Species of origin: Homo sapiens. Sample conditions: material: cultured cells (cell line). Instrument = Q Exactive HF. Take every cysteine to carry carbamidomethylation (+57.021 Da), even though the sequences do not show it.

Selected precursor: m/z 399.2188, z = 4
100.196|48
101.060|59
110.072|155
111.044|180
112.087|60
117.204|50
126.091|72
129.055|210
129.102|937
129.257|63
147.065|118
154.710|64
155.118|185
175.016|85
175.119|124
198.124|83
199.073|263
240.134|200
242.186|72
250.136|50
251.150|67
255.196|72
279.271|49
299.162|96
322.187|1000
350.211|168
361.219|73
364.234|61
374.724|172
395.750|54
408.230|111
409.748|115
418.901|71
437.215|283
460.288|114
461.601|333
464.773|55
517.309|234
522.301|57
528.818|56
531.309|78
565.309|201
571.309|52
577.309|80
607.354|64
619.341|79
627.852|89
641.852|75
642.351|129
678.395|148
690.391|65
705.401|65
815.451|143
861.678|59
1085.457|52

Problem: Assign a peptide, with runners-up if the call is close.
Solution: IKS(+79.97)EKLHLKDFR
Certainty: high

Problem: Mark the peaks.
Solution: 175.119 is y1 | 322.187 is y2 | 437.215 is y3 | 565.309 is y4 | 678.395 is y5 | 815.451 is y6 | 408.230 is y6^2 | 464.773 is y7^2 | 528.818 is y8^2 | 242.186 is b2 | 409.748 is b7-H3PO4^2 | 374.724 is parent-H3PO4^4 | 364.234 is int. LHL | 110.072 is Imm-H | 112.087 is Imm-R-NH3

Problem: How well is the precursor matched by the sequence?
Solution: The theoretical value, m/z 399.2183, yields a relative error of +1.3 ppm.

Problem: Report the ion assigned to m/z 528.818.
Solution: For m/z 528.818, the assignment is y8^2: the last 8 residues (KLHLKDFR), charge 2+.

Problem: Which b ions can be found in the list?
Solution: b2.